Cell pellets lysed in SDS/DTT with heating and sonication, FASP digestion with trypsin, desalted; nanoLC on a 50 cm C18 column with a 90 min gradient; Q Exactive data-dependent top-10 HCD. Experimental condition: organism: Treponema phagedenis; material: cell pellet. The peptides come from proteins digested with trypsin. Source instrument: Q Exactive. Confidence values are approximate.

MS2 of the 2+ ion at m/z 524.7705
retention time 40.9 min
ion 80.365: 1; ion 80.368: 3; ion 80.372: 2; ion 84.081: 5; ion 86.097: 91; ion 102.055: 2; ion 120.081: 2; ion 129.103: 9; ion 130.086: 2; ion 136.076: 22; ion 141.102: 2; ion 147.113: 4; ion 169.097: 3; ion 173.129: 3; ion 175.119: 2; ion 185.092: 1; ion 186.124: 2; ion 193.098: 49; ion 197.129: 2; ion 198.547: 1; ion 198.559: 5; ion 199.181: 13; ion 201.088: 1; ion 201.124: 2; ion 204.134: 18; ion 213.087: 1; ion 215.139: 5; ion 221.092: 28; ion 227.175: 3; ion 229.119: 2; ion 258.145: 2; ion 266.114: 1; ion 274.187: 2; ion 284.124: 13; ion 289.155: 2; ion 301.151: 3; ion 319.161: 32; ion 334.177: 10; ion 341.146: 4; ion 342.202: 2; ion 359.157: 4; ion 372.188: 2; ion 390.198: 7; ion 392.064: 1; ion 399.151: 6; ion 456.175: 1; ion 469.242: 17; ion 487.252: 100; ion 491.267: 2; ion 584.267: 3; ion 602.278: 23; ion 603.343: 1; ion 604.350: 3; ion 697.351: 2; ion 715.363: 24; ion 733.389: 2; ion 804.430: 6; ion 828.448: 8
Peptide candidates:
#1 GYIIDPAS(+27.99)GK (prob. 0.90)
Molecular formula: C47H73N11O16
Calculated mass: 1047.5237 Da
Share of listed intensity explained: 90%
Bond coverage: 8 of 9
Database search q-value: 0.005
Stretches of unproven order: G1-Y2
Assigned peaks: 147.113: y1; 204.134: y2; 319.161: y3; 390.198: y4; 487.252: y5; 602.278: y6; 715.363: y7; 828.448: y8; 221.092: b2; 334.177: b3; 129.103: y1-H2O; 130.086: y1-NH3; 186.124: y2-H2O; 301.151: y3-H2O; 372.188: y4-H2O; 469.242: y5-H2O; 584.267: y6-H2O; 697.351: y7-H2O; 193.098: a2; 141.102: PA-CO internal; 169.097: PA internal; 185.092: DP-CO internal; 199.181: II-CO internal; 201.124: ID-CO internal; 213.087: DP internal; 227.175: II internal; 229.119: ID internal; 284.124: DPA internal; 341.146: PAS(+27.99)G internal; 342.202: IID internal; 399.151: DPAS(+27.99) internal; 84.081: immonium K-NH3; 86.097: immonium L/I; 136.076: immonium Y